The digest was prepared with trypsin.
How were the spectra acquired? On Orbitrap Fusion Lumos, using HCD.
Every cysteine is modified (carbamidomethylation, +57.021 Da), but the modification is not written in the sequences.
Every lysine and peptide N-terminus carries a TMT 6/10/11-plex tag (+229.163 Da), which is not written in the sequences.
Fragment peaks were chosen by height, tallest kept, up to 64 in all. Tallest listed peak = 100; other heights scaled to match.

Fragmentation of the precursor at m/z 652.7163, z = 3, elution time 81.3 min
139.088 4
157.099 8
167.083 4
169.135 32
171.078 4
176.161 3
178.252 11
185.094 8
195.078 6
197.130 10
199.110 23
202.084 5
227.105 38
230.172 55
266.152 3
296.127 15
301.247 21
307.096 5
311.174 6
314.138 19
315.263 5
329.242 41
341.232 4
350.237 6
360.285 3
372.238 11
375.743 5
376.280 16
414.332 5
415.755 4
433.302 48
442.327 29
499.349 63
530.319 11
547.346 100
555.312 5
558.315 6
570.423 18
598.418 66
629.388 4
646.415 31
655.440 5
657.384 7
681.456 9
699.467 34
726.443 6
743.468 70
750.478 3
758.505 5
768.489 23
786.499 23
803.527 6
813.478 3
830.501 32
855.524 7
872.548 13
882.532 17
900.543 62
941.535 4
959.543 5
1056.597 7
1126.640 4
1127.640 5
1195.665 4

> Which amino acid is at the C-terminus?
Lysine [K].

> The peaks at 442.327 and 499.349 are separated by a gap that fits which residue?
The distance between the peaks is 57.022, which fits the residue mass of glycine (G), 57.021.

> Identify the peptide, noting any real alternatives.
1. VIGVTSNPESPVNGK [confident, 99%]

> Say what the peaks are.
157.10 (internal GV) | 167.08 (internal SP-H2O) | 169.14 (internal PV-CO) | 185.09 (internal SP) | 197.13 (internal PV) | 199.11 (internal PE-CO) | 202.08 (internal SN) | 227.11 (internal PE) | 230.17 (intact tag) | 296.13 (internal PES-H2O) | 301.25 (a1) | 311.17 (internal PVN) | 314.14 (internal PES) | 329.24 (b1) | 372.24 (y5++) | 376.28 (y1) | 414.33 (a2) | 415.76 (y6++) | 433.30 (y2) | 442.33 (b2) | 499.35 (b3) | 530.32 (y3-NH3) | 547.35 (y3) | 570.42 (a4) | 598.42 (b4) | 629.39 (y4-NH3) | 646.42 (y4) | 681.46 (b5-H2O) | 699.47 (b5) | 726.44 (y5-NH3) | 743.47 (y5) | 758.51 (a6) | 768.49 (b6-H2O) | 786.50 (b6) | 813.48 (y6-NH3) | 830.50 (y6) | 872.55 (a7) | 882.53 (b7-H2O) | 900.54 (b7) | 941.54 (y7-H2O) | 959.54 (y7) | 1056.60 (y8) | 1126.64 (b9) | 1127.64 (b9 isotope) | 1195.67 (b10-H2O)

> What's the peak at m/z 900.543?
m/z 900.543 is b7: the first 7 residues (VIGVTSN), charge 1+.